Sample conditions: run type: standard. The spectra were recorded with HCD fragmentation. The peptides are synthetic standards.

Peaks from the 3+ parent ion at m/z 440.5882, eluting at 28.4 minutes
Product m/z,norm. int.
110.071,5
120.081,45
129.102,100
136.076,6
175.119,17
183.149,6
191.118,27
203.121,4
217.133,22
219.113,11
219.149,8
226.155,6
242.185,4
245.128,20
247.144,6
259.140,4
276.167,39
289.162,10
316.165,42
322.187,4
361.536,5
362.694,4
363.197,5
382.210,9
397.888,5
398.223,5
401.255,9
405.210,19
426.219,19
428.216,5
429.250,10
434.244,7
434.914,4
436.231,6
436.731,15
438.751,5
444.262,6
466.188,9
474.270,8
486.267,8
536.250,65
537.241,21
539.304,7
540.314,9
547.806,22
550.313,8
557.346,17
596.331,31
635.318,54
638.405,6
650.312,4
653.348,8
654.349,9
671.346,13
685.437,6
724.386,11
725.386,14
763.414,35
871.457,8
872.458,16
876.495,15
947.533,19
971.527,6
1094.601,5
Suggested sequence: KPFAIKVMETR
Reliability: firm, 99%
PTMs: none
Molecular formula: C60H102N16O15S
Calculated mass: 1318.7431 Da
Mass error: -0.3 ppm
Cleavages seen: 10 of 10
Precursor neutral mass: 1318.743 Da
Fragment annotation:
- 175.12: y1
- 276.17: y2
- 405.21: y3
- 536.25: y4
- 635.32: y5
- 763.41: y6
- 382.21: y6^2
- 876.50: y7
- 438.75: y7^2
- 947.53: y8
- 474.27: y8^2
- 1094.60: y9
- 547.81: y9^2
- 596.33: y10^2
- 397.89: y10^3
- 226.16: b2
- 444.26: b4
- 557.35: b5
- 685.44: b6
- 259.14: y2-17
- 540.31: b5-17
- 434.91: p-17^3
- 217.13: internal-PF-28
- 242.19: internal-IK
- 245.13: internal-PF
- 316.17: internal-PFA
- 429.25: internal-PFAI
- 120.08: F immonium
- 398.22: y10^3 iso1
Probable co-eluting peptide: AFKVFANLHNR, charge 3, m/z 439.58; its peaks: b2 219.11, y2 289.16, y3 426.22, y4 539.30, y5 653.35, y6 724.39, y7 871.46